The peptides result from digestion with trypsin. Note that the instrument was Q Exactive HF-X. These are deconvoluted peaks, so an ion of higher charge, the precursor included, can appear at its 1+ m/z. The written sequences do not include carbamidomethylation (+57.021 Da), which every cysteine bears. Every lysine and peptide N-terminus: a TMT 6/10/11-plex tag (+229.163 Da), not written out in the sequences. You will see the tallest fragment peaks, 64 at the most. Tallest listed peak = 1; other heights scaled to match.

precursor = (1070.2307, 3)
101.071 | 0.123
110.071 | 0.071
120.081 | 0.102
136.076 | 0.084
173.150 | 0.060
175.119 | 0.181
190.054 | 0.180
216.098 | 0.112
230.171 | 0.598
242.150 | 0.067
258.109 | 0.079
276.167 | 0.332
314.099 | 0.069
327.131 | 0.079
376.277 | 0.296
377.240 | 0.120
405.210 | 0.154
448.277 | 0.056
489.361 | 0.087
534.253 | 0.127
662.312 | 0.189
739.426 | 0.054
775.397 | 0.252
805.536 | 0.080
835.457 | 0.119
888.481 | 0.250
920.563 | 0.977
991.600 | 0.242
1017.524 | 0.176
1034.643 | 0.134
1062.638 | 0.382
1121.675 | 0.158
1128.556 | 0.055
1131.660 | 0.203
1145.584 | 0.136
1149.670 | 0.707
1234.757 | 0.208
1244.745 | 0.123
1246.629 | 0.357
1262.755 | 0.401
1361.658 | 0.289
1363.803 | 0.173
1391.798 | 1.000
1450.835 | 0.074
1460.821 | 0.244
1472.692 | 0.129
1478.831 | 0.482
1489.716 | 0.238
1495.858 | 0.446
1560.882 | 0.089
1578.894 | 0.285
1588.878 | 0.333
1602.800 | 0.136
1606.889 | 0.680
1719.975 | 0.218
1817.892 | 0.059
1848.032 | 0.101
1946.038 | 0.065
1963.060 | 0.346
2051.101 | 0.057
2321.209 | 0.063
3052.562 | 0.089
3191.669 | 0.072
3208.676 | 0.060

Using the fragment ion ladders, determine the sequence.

The precursor is at m/z 1070.2307, its charge is 3+, and its neutral mass is 3207.670 Da.

y ions, from the C-terminus, starting at water plus a proton (19.018):
y1 175.119: +156.101 = R
y2 276.167: +101.048 = T
y3 405.210: +129.043 = E
y4 534.253: +129.043 = E
y5 662.312: +128.059 = Q
y6 775.397: +113.085 = L/I
y7 888.481: +113.084 = L/I
y8 1017.524: +129.043 = E
y9 1145.584: +128.060 = Q
y10 1246.629: +101.045 = T
y11 1361.658: +115.029 = D
y12 1489.716: +128.058 = Q
y13 1602.800: +113.084 = L/I
y15 1817.892: +215.092 = a gap that could be N + T, or Q + S
Whole peptide (MH+) minus the last y ion: 1390.79 = an open gap

b ladder, read from the N-terminal end, beginning with a proton (1.007):
b1 377.240: +376.233 = F with the terminal +229.16
b2 448.277: +71.037 = A
b3 805.536: +357.259 = K(+229.16)
b4 920.563: +115.027 = D
b5 991.600: +71.037 = A
b6 1062.638: +71.038 = A
b7 1149.670: +87.032 = S
b8 1262.755: +113.085 = L/I
b9 1391.798: +129.043 = E
b10 1478.831: +87.033 = S
b11 1606.889: +128.058 = Q
b12 1719.975: +113.086 = L/I
b13 1848.032: +128.057 = Q
b14 1963.060: +115.028 = D
b(n) 2321.209: +358.149 = an open gap

So the match is FAKDAASLESQLQDTQELLQEETR, and its mass works out to 3207.666 Da. These steps cannot tell L from I.

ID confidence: very strong
Interpreted peaks: b9 1391.798, b4 920.563, b7 1149.670, b11 1606.889, intact tag 230.171, b10 1478.831, b8 1262.755, b6 1062.638, y10 1246.629, b14 1963.060, b11-H2O 1588.878, y2 276.167, y11 1361.658, a11 1578.894, y6 775.397, y7 888.481, b10-H2O 1460.821, b5 991.600, y12 1489.716, b12 1719.975, a8 1234.757, b7-H2O 1131.660, y5 662.312, y1 175.119, y8 1017.524, a9 1363.803, a7 1121.675, y3 405.210, y9 1145.584, y13 1602.800, a6 1034.643, y12-NH3 1472.692, y4 534.253, imm(Q) 101.071, b8-H2O 1244.745, b1 377.240, internal-SQ 216.098, imm(F) 120.081, b13 1848.032, b3 805.536, internal-QE 258.109, a10 1450.835, internal-QL 242.150, b14-NH3 1946.038, b17 2321.209, precursor 3208.676, y15 1817.892, b2 448.277, y9-NH3 1128.556